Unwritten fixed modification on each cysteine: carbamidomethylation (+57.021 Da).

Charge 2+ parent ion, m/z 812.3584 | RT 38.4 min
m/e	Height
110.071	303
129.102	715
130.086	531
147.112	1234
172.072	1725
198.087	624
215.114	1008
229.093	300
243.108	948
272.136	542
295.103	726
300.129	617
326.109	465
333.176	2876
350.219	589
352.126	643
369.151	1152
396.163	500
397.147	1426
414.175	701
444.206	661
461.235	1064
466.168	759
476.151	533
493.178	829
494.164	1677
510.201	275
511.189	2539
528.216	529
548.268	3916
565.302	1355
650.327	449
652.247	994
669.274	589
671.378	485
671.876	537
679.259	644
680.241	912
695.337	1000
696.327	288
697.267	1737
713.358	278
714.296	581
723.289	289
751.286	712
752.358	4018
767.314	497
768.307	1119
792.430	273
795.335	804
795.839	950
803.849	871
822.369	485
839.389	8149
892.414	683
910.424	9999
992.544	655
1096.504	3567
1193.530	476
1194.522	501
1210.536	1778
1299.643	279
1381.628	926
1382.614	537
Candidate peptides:
1. GGGAGNNWASGFSQGEK [firm]
Mods: none
Chemical formula: C68H98N22O25
Monoisotopic mass: 1622.7073 Da
Precursor mass error: -3.1 ppm
Bond coverage: 13 of 16
Measured neutral mass: 1622.702 Da
Order taken from the database: G15-E16
Fragment ions:
| m/z | ion |
|---|---|
| 129.102 | y1-H2O |
| 130.086 | y1-NH3 |
| 147.112 | y1 |
| 172.072 | b3 |
| 215.114 | a4 |
| 229.093 | int(NN) |
| 243.108 | b4 |
| 272.136 | a5 |
| 300.129 | b5 |
| 333.176 | y3 |
| 396.163 | b6-H2O |
| 397.147 | b6-NH3 |
| 414.175 | b6 |
| 444.206 | y4-NH3 |
| 461.235 | y4 |
| 510.201 | b7-H2O |
| 511.189 | b7-NH3 |
| 528.216 | b7 |
| 548.268 | y5 |
| 695.337 | y6 |
| 697.267 | b8-NH3 |
| 714.296 | b8 |
| 752.358 | y7 |
| 767.314 | b9-H2O |
| 768.307 | b9-NH3 |
| 803.849 | precursor-NH3²⁺ |
| 822.369 | y8-NH3 |
| 839.389 | y8 |
| 892.414 | y9-H2O |
| 910.424 | y9 |
| 1096.504 | y10 |
| 1193.530 | y11-NH3 |
| 1210.536 | y11 |
| 1381.628 | y13 |

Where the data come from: The biological material was derived from Homo sapiens. Fragmentation = HCD.